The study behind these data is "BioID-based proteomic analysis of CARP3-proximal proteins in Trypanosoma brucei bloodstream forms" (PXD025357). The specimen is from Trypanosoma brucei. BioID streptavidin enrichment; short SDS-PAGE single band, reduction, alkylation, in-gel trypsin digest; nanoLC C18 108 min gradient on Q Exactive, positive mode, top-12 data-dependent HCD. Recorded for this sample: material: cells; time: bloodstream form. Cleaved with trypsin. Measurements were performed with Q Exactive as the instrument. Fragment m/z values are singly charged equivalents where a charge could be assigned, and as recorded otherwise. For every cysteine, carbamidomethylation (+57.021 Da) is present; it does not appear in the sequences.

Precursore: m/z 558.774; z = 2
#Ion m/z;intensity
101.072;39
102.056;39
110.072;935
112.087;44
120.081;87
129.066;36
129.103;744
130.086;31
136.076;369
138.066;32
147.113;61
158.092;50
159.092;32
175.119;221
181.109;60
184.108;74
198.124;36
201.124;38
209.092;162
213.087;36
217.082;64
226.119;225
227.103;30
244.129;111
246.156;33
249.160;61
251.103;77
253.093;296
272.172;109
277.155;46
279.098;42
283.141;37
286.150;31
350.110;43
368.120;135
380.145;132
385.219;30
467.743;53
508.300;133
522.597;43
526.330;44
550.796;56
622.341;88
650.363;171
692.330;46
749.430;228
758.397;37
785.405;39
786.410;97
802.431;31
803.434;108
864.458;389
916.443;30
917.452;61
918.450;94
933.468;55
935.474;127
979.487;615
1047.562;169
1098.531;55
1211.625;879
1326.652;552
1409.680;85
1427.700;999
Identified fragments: [(110.072, "imm H"), (979.487, "y8"), (864.458, "y7"), (253.093, "b2"), (749.430, "y6"), (175.119, "y1"), (650.363, "y5"), (368.120, "b3"), (120.081, "imm F"), (158.092, "y1-NH3"), (112.087, "imm R-NH3"), (350.110, "b3-H2O"), (101.072, "imm Q"), (286.150, "y2-NH3")]
Rank 1: HDDVSLFQR (firm)
Chemical formula: C48H73N15O16 | Theoretical neutral mass: 1115.5360 Da | Cleavages seen: 5 of 8 | Protein match: Post-transcriptional regulator MKT1 (MKT1, Q587E3) | Species: Trypanosoma brucei | Observed mass: 1115.533 Da